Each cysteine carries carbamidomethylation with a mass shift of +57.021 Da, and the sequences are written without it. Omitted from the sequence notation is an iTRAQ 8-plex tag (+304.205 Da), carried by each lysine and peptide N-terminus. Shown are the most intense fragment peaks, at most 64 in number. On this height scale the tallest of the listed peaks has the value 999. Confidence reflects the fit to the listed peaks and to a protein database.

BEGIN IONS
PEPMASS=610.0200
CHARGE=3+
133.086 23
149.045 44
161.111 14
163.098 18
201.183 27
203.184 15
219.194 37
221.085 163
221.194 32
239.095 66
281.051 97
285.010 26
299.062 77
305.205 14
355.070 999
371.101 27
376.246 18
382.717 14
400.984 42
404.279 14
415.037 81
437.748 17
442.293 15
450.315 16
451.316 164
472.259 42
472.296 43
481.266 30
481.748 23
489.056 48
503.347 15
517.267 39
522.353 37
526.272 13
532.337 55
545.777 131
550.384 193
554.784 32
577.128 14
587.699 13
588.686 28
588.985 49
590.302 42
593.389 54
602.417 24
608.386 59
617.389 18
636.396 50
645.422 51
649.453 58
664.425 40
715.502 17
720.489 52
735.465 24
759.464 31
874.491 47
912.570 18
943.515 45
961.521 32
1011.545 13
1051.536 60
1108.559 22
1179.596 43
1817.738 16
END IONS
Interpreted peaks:
451.32: y(1) +K
550.38: y(2) +V
649.45: y(3) +V
720.49: y(4) +A
376.25: b(1) +A
532.34: b(3) +GV
645.42: b(4) +L
759.46: b(5) +N
874.49: b(6) +D
961.52: b(7) +S
1108.56: b(8) +M[Oxidation]
1179.60: b(9) +A
943.52: b(7)-H2O
588.69: precursor-CH4SO^3
Best match: AGVLNDSM[Oxidation]AVVK, 0.99
PTMs: oxidation on M8
Monoisotopic mass: 1827.0385 Da
Intensity explained: 23%
Bond coverage: 10 of 11

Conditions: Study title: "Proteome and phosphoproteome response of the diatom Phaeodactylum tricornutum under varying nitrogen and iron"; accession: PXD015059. In terms of species, the sample is from Phaeodactylum tricornutum. Sample details: material: cells; fraction: fraction 4. MS/MS acquired on LTQ Orbitrap Velos.